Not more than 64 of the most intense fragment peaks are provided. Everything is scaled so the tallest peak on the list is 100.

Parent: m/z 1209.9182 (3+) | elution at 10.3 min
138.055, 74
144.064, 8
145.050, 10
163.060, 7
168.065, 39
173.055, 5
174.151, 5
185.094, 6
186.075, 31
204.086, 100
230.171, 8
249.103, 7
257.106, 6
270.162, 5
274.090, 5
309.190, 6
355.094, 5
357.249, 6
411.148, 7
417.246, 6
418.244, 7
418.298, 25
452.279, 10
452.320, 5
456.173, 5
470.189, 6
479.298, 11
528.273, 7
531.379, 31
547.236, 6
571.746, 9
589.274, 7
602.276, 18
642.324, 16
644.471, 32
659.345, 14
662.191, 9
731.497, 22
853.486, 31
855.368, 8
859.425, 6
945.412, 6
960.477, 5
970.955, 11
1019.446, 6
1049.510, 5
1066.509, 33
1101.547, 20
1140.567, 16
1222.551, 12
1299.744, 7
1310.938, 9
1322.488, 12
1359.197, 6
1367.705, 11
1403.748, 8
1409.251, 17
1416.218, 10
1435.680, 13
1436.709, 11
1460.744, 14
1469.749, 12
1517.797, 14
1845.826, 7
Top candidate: (tmtpro)-IIISPEEN(HexNAc2Hex3)VTLTC(cam)TAENQLER selected as M+1
P(correct): 0.90
Modified residues: a TMTpro tag on the N-terminus, an N-glycan of composition HexNAc2Hex3 on N8 and carbamidomethylation on C13
Elemental formula: C144[13C]7H253N31[15N]2O66S
Explained intensity: 55%
Protein match: CD166 antigen (ALCAM, Q13740)
Species: Homo sapiens
Measured neutral mass: 3626.733 Da (M+1 peak)
Stretches of unproven order: P5-V9, T10-C13, A15-E16, N17-Q18, L19-R21
Ions assigned:
138.055, 74 [oxonium HexNAc fragment]
144.064, 8 [oxonium HexNAc fragment]
145.050, 10 [?]
163.060, 7 [?]
168.065, 39 [oxonium HexNAc-2H2O]
173.055, 5 [?]
174.151, 5 [?]
185.094, 6 [?]
186.075, 31 [oxonium HexNAc-H2O]
204.086, 100 [oxonium HexNAc]
230.171, 8 [?]
249.103, 7 [?]
257.106, 6 [?]
270.162, 5 [?]
274.090, 5 [?]
309.190, 6 [?]
355.094, 5 [?]
357.249, 6 [?]
411.148, 7 [?]
417.246, 6 [y3]
418.244, 7 [?]
418.298, 25 [b1]
452.279, 10 [?]
452.320, 5 [?]
456.173, 5 [?]
470.189, 6 [internal-PEEN]
479.298, 11 [?]
528.273, 7 [y4-NH3]
531.379, 31 [b2]
547.236, 6 [?]
571.746, 9 [?]
589.274, 7 [?]
602.276, 18 [y10-H2O²⁺]
642.324, 16 [y5-NH3]
644.471, 32 [b3]
659.345, 14 [y5]
662.191, 9 [?]
731.497, 22 [b4]
853.486, 31 [?]
855.368, 8 [?]
859.425, 6 [y7]
945.412, 6 [?]
960.477, 5 [y8]
970.955, 11 [?]
1019.446, 6 [?]
1049.510, 5 [?]
1066.509, 33 [?]
1101.547, 20 [Y3³⁺]
1140.567, 16 [?]
1222.551, 12 [?]
1299.744, 7 [b9]
1310.938, 9 [?]
1322.488, 12 [?]
1359.197, 6 [?]
1367.705, 11 [Y0²⁺]
1403.748, 8 [?]
1409.251, 17 [?]
1416.218, 10 [?]
1435.680, 13 [y12]
1436.709, 11 [?]
1460.744, 14 [?]
1469.749, 12 [?]
1517.797, 14 [?]
1845.826, 7 [?]

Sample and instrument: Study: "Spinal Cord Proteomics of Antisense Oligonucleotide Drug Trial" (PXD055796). Sample: Homo sapiens. Experimental condition: run type: fraction series; material: spinal cord tissue; extract: high-pH reversed-phase peptide fraction; fraction: 62. Proteins were cut into peptides with trypsin. MS/MS on Orbitrap Astral, fragmentation by HCD.